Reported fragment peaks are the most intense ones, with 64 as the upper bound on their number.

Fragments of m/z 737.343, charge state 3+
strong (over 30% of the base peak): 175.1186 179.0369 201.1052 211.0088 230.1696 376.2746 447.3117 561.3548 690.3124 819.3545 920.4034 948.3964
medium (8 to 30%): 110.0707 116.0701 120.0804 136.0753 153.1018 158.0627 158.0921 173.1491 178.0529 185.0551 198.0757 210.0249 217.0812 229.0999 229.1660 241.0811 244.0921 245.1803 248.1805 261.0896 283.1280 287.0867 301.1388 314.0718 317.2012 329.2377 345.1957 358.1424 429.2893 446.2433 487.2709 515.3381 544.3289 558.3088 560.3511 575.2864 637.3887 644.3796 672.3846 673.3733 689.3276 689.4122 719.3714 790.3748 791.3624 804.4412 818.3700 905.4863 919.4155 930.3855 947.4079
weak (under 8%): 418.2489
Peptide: [+229.1629]-SEEN[+0.9840]EEPMETDQNAK[+229.1629]
Est. probability: 0.98
Modified residues: a TMT 6/10/11-plex tag on the N-terminus, deamidation on N4 and a TMT 6/10/11-plex tag on K15
Chemical formula: C84[13C]8H146N20[15N]2O38S
Backbone bonds with an ion: 12 of 14
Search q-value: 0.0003
Protein match: Heat shock 70 kDa protein 4 (HSPA4, P34932)
Protein positions: 503-517
Order not shown by the fragments: P7-E9
Ion assignments:
mz,ion
376.2746,y1
447.3117,y2
561.3548,y3
689.4122,y4
804.4412,y5
905.4863,y6
818.3700,y12^2+
947.4079,y14^2+
317.2012,b1
446.2433,b2
575.2864,b3
690.3124,b4
819.3545,b5
948.3964,b6
544.3289,y3-17
672.3846,y4-17
930.3855,b6-18
418.2489,a2
791.3624,a5
920.4034,a6
201.1052,PM-28 internal
217.0812,TD internal
229.0999,PM internal
244.0921,DQ internal
261.0896,ME internal
358.1424,EPM internal
230.1696,whole tag

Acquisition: The sample under study is from Homo sapiens. The sample was digested using trypsin. The instrument used was Q Exactive.